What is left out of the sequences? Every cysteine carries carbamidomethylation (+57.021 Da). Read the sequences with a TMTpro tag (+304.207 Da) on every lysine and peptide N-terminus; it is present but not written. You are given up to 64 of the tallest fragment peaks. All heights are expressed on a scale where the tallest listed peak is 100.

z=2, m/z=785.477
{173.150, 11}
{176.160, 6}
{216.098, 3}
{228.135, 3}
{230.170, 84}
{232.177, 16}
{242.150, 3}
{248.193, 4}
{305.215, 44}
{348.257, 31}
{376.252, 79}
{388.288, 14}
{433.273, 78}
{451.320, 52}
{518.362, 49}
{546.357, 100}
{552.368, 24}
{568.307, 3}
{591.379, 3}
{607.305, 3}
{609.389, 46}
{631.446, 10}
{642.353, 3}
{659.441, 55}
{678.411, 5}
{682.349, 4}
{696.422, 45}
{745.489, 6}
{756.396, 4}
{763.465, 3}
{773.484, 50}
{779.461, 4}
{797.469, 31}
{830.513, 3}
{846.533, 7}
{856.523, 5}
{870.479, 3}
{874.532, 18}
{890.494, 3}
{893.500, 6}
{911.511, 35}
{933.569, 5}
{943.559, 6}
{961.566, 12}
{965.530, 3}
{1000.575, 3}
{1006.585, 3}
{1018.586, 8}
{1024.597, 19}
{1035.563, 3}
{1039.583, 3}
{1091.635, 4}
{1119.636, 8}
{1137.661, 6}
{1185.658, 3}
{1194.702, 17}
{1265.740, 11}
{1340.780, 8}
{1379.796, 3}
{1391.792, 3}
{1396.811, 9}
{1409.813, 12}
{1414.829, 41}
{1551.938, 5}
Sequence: AGLLNTSGTK (prob. 99%)
PTMs: only the fixed ones
Monoisotopic mass: 1568.9383 Da
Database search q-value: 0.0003
Species: Homo sapiens
Precursor neutral mass: 1568.939 Da
Explained peaks:
| m/z | ion |
|---|---|
| 216.10 | NT internal |
| 228.14 | LN internal |
| 305.22 | intact tag |
| 348.26 | a(1) |
| 376.25 | b(1) |
| 433.27 | b(2) |
| 451.32 | y(1) |
| 518.36 | a(3) |
| 546.36 | b(3) |
| 552.37 | y(2) |
| 591.38 | y(3)-H2O |
| 609.39 | y(3) |
| 631.45 | a(4) |
| 659.44 | b(4) |
| 678.41 | y(4)-H2O |
| 696.42 | y(4) |
| 745.49 | a(5) |
| 773.48 | b(5) |
| 779.46 | y(5)-H2O |
| 797.47 | y(5) |
| 846.53 | a(6) |
| 856.52 | b(6)-H2O |
| 874.53 | b(6) |
| 893.50 | y(6)-H2O |
| 911.51 | y(6) |
| 933.57 | a(7) |
| 943.56 | b(7)-H2O |
| 961.57 | b(7) |
| 1000.58 | b(8)-H2O |
| 1006.59 | y(7)-H2O |
| 1018.59 | b(8) |
| 1024.60 | y(7) |
| 1091.64 | a(9) |
| 1119.64 | b(9) |
| 1194.70 | y(9) |

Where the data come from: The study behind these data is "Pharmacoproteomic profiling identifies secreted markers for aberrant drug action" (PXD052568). Source organism: Homo sapiens. Sample details: strain: HepaRG. Enzymatic digestion was performed using trypsin.